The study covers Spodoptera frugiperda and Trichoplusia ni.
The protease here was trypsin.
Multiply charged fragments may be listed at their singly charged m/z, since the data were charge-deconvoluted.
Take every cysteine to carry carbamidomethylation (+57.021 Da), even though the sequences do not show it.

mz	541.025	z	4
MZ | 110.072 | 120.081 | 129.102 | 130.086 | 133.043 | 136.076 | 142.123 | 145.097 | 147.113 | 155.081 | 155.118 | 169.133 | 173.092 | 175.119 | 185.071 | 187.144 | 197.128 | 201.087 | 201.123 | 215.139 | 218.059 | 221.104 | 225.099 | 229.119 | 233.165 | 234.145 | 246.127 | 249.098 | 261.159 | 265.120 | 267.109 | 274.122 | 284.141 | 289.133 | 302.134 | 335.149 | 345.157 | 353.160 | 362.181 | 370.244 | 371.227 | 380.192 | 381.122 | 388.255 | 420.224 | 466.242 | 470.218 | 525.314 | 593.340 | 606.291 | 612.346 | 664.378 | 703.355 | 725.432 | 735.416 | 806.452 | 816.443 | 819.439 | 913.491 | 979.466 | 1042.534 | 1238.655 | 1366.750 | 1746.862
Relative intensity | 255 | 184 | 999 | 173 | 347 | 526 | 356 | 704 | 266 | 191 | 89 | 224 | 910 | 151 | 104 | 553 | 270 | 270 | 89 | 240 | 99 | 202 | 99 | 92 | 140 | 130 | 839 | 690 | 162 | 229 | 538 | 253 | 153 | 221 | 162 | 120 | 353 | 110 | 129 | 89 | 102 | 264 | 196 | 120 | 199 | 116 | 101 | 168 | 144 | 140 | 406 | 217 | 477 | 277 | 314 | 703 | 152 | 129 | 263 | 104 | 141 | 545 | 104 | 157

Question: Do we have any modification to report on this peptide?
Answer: None.

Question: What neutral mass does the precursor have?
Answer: Computed: 2160.071 Da. Method: (m/z − 1.00728) × 4.

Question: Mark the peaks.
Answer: y1 +K at 147.113; y3 +QL at 388.255; y4 +H at 525.314; y5 +S at 612.346; y6 +L at 725.432; y8 +GM at 913.491; y9 +E at 1042.534; y11 +PV at 1238.655; y12 +K at 1366.750; y15 +YGC at 1746.862; b2 +IT at 215.139; y1-H2O at 129.102; y1-NH3 at 130.086; y3-H2O at 370.244; y3-NH3 at 371.227; y7-NH3^2 at 420.224; b2-H2O at 197.128; a2 at 187.144; internal TAE at 302.134; internal YGC at 381.122; internal LSHQ at 466.242; Imm-H at 110.072; Imm-C(cam) at 133.043; Imm-Y at 136.076

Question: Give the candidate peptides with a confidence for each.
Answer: ITAEYGCKPVEGMLSHQLK (0.99)

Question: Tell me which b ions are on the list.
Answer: b2.

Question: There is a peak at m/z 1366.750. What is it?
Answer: What appears at m/z 1366.750 is y12, namely the last 12 residues (KPVEGMLSHQLK), charge 1+.